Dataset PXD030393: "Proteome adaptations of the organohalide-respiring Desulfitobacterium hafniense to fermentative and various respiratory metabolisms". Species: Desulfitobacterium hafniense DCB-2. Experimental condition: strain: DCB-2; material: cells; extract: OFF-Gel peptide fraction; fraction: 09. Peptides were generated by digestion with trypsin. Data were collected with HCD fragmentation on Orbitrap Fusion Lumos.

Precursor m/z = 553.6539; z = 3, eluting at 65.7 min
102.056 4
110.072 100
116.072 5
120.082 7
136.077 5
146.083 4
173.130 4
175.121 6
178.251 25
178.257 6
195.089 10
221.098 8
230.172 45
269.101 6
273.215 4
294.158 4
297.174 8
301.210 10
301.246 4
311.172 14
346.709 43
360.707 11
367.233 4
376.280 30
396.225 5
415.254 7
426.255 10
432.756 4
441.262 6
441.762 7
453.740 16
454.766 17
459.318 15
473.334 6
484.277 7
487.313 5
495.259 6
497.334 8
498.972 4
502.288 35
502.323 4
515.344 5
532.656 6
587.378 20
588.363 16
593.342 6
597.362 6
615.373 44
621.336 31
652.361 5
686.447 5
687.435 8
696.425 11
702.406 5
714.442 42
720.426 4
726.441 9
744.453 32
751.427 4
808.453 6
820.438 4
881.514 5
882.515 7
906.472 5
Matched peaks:
m/z 376.280: y(1)
m/z 652.361: y(3)
m/z 751.427: y(4)
m/z 808.453: y(5)
m/z 415.254: b(3)
m/z 502.288: b(4)
m/z 615.373: b(5)
m/z 714.442: b(6)
m/z 426.255: b(7)^2
m/z 454.766: b(8)^2
m/z 459.318: y(2)-64
m/z 588.363: y(3)-64
m/z 687.435: y(4)-64
m/z 744.453: y(5)-64
m/z 881.514: y(6)-64
m/z 484.277: b(4)-18
m/z 597.362: b(5)-18
m/z 696.425: b(6)-18
m/z 587.378: a(5)
m/z 686.447: a(6)
m/z 294.158: internal VHG
m/z 110.072: immonium H
m/z 230.172: cleaved tag
Peptide: [TMT6plex]-GGASLVHGVQ[Deamidated]M[Oxidation]K[TMT6plex] (very high)
PTMs: a TMT 6/10/11-plex tag on the N-terminus, deamidation on Q10, oxidation on M11 and a TMT 6/10/11-plex tag on K12; Monoisotopic mass: 1657.9227 Da; Mass error: +10.3 ppm; Matched intensity: 58%; Neutral mass: 1657.940 Da; Residues the ladder does not order: G1-A3, Q10-M11